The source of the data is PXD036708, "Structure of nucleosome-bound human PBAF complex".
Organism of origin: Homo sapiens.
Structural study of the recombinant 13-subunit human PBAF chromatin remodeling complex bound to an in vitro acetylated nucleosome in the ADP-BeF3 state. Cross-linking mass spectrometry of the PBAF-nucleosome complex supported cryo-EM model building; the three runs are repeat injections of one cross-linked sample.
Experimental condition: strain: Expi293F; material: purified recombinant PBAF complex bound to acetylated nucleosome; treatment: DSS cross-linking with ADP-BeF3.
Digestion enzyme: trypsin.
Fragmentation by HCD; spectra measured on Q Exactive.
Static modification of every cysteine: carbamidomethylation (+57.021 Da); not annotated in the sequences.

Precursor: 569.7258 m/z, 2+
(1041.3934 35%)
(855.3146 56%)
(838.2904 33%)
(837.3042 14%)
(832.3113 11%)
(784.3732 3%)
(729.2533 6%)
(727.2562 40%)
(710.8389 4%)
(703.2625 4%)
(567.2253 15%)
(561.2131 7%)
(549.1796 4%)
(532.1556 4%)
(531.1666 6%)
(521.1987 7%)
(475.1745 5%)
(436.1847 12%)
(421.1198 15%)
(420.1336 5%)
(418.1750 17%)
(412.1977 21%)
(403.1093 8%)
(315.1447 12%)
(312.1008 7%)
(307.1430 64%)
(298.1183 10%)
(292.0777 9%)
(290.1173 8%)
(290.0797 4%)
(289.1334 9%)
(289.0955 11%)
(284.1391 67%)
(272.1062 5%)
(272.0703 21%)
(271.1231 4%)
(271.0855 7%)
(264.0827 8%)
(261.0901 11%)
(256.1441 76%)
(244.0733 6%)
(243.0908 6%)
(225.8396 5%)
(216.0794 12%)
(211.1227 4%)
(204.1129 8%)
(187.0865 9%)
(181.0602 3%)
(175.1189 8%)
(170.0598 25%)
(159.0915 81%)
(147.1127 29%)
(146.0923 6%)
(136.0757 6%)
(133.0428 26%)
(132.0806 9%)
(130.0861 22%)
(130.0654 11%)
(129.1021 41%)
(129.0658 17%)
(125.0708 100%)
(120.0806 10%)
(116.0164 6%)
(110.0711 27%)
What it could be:
  PWQCMECK | 99%
PTMs: only the fixed ones; Elemental formula: C47H71N13O14S3; Mass error: -3.1 ppm; Share of listed intensity explained: 71%; Protein's organism: Homo sapiens; Order not shown by the fragments: none
Marked peaks: {"147.1127": "y(1)+", "307.1430": "y(2)+", "436.1847": "y(3)+", "567.2253": "y(4)+", "727.2562": "y(5)+", "855.3146": "y(6)+", "1041.3934": "y(7)+", "521.1987": "y(7)++", "284.1391": "b(2)+", "412.1977": "b(3)+", "703.2625": "b(5)+", "832.3113": "b(6)+", "129.1021": "y(1)-H2O+", "130.0861": "y(1)-NH3+", "289.1334": "y(2)-H2O+", "290.1173": "y(2)-NH3+", "418.1750": "y(3)-H2O+", "837.3042": "y(6)-H2O+", "838.2904": "y(6)-NH3+", "256.1441": "a(2)+", "561.2131": "parent-NH3++", "261.0901": "int. ME", "264.0827": "int. CM-CO", "272.0703": "int. EC-H2O", "289.0955": "int. QC", "290.0797": "int. EC", "292.0777": "int. CM", "315.1447": "int. WQ", "403.1093": "int. CME-H2O", "420.1336": "int. QCM", "421.1198": "int. CME", "475.1745": "int. WQC", "549.1796": "int. QCME", "133.0428": "Imm-C(cam)", "159.0915": "Imm-W"}